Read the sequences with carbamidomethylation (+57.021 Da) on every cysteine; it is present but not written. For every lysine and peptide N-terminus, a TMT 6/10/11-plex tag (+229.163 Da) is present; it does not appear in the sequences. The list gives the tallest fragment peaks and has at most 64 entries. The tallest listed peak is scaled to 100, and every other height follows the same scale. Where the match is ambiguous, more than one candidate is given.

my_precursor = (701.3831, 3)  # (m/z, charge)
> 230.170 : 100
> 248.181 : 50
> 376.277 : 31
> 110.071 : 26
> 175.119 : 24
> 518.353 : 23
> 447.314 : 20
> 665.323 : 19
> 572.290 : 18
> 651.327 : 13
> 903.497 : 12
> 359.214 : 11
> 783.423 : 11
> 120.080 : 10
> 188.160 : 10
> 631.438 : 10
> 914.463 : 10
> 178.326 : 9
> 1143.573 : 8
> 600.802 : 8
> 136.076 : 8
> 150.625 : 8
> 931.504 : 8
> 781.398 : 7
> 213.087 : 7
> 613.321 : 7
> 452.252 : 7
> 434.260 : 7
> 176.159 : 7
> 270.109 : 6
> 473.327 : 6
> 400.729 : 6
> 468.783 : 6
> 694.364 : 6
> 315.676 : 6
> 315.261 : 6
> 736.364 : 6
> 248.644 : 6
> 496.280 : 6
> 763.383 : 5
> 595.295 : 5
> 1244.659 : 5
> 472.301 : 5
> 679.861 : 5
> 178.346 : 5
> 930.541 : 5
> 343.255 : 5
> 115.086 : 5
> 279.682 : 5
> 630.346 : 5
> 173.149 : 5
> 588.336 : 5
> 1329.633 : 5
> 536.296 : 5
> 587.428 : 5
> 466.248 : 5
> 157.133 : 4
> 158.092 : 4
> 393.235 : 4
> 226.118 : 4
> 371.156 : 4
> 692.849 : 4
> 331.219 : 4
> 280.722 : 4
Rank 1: ERDLGMPDGEAALAAK
Probability correct: 99%
Modified residues: only the fixed ones; Elemental formula: C84[13C]8H154N22[15N]2O29S; Monoisotopic mass: 2101.1243 Da; Error: +1.5 ppm; Matched intensity: 48%; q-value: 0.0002; Protein match: KN motif and ankyrin repeat domain-containing protein 2 (KANK2, Q63ZY3); Residues: 273-288; Organism: Homo sapiens; Observed mass: 2101.127 Da; Stretches of unproven order: R2-D3, L4-G5, P7-D8
Marked peaks:
> 230.170 : 100 <tag ion>
> 248.181 : 50 <?>
> 376.277 : 31 <y1>
> 110.071 : 26 <?>
> 175.119 : 24 <?>
> 518.353 : 23 <y3>
> 447.314 : 20 <y2>
> 665.323 : 19 <b10^2>
> 572.290 : 18 <b8^2>
> 651.327 : 13 <?>
> 903.497 : 12 <?>
> 359.214 : 11 <b1>
> 783.423 : 11 <b5-17>
> 120.080 : 10 <?>
> 188.160 : 10 <?>
> 631.438 : 10 <y4>
> 914.463 : 10 <b6-17>
> 178.326 : 9 <?>
> 1143.573 : 8 <b8>
> 600.802 : 8 <b9^2>
> 136.076 : 8 <?>
> 150.625 : 8 <?>
> 931.504 : 8 <?>
> 781.398 : 7 <?>
> 213.087 : 7 <?>
> 613.321 : 7 <b3-17>
> 452.252 : 7 <?>
> 434.260 : 7 <?>
> 176.159 : 7 <?>
> 270.109 : 6 <int(PDG)>
> 473.327 : 6 <?>
> 400.729 : 6 <b5^2>
> 468.783 : 6 <?>
> 694.364 : 6 <?>
> 315.676 : 6 <b3^2>
> 315.261 : 6 <?>
> 736.364 : 6 <b12^2>
> 248.644 : 6 <?>
> 496.280 : 6 <?>
> 763.383 : 5 <?>
> 595.295 : 5 <?>
> 1244.659 : 5 <?>
> 472.301 : 5 <?>
> 679.861 : 5 <?>
> 178.346 : 5 <?>
> 930.541 : 5 <?>
> 343.255 : 5 <?>
> 115.086 : 5 <?>
> 279.682 : 5 <?>
> 630.346 : 5 <b3>
> 173.149 : 5 <?>
> 588.336 : 5 <?>
> 1329.633 : 5 <b10>
> 536.296 : 5 <?>
> 587.428 : 5 <?>
> 466.248 : 5 <b6^2>
> 157.133 : 4 <?>
> 158.092 : 4 <?>
> 393.235 : 4 <?>
> 226.118 : 4 <?>
> 371.156 : 4 <?>
> 692.849 : 4 <?>
> 331.219 : 4 <a1>
> 280.722 : 4 <?>

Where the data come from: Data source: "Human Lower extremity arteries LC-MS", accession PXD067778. The sample was obtained from Homo sapiens. Conditions of this sample: material: lower extremity artery. The digestion used trypsin. Which instrument and fragmentation? TripleTOF 5600 and HCD.